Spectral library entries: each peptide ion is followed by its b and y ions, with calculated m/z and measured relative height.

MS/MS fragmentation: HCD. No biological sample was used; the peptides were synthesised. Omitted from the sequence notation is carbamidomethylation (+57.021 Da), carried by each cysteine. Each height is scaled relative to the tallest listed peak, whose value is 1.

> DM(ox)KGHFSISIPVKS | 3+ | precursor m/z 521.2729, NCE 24
234.1448 0.500 (y2)
366.6603 0.333 (b6(2+))
410.1763 0.333 (b7(2+))
430.2660 1.000 (y4)
466.7184 0.500 (b8(2+))
510.2344 0.333 (b9(2+))
566.7764 0.667 (b10(2+))
585.2449 0.167 (b5)
615.3028 0.333 (b11(2+))
630.3821 0.500 (y6)
650.3746 0.167 (y12(2+))
664.8370 0.667 (b12(2+))
743.4662 0.167 (y7)
830.4982 0.167 (y8)

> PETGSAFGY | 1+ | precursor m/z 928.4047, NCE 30
227.1026 1.000 (b2)
328.1503 0.530 (b3)
385.1718 0.310 (b4)
386.1711 0.250 (y3)
457.2082 0.160 (y4)
472.2038 0.340 (b5)
543.2409 0.520 (b6)
690.3093 0.200 (b7)
702.3093 0.210 (y7)

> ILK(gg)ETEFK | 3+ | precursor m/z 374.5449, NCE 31
147.1128 0.580 (y1)
227.1754 0.160 (b2)
294.1812 1.000 (y2)
423.2238 0.160 (y3)
448.2296 0.090 (y6(2+))
504.7717 0.030 (y7(2+))
524.2715 0.540 (y4)
653.3141 0.740 (y5)
895.4520 0.150 (y6)

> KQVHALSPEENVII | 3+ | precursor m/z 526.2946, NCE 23
132.1019 0.120 (y1)
245.1860 0.140 (y2)
495.7720 0.030 (b9(2+))
560.2933 0.060 (b10(2+))
617.3148 0.660 (b11(2+))
666.8489 1.000 (b12(2+))
677.4093 0.010 (b6)
723.3910 0.190 (b13(2+))
764.4413 0.020 (b7)

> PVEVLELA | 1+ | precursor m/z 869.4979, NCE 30
197.1284 0.260 (b2)
203.1390 0.020 (y2)
326.1711 1.000 (b3)
332.1816 0.010 (y3)
425.2395 0.780 (b4)
538.3235 0.300 (b5)
667.3661 0.390 (b6)
780.4502 0.080 (b7)

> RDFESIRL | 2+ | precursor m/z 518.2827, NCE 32
132.1019 0.353 (y1)
272.1353 0.412 (b2)
288.2030 0.177 (y2)
419.2037 0.118 (b3)
452.7354 1.000 (b7(2+))
488.3191 0.588 (y4)
548.2463 0.706 (b4)
617.3617 0.177 (y5)
635.2784 0.882 (b5)
748.3624 0.706 (b6)
764.4301 0.765 (y6)
879.4570 0.706 (y7)

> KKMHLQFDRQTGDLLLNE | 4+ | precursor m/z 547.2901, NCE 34
129.1022 0.270 (b2(2+))
148.0604 0.890 (y1)
257.1972 0.040 (b2)
262.1034 0.480 (y2)
319.6940 0.020 (b5(2+))
375.1874 0.030 (y3)
383.7233 0.030 (b6(2+))
388.2377 0.030 (b3)
525.2966 0.050 (b4)
529.2683 0.620 (b13(3+))
566.9630 0.150 (b14(3+))
604.6577 0.040 (b15(3+))
638.3807 0.030 (b5)
642.3524 0.010 (b16(3+))
656.8508 0.020 (b10(2+))
707.3746 0.020 (b11(2+))
735.8854 0.010 (b12(2+))
793.3988 1.000 (b13(2+))
849.9409 0.900 (b14(2+))
906.4829 0.340 (b15(2+))
963.0249 0.020 (b16(2+))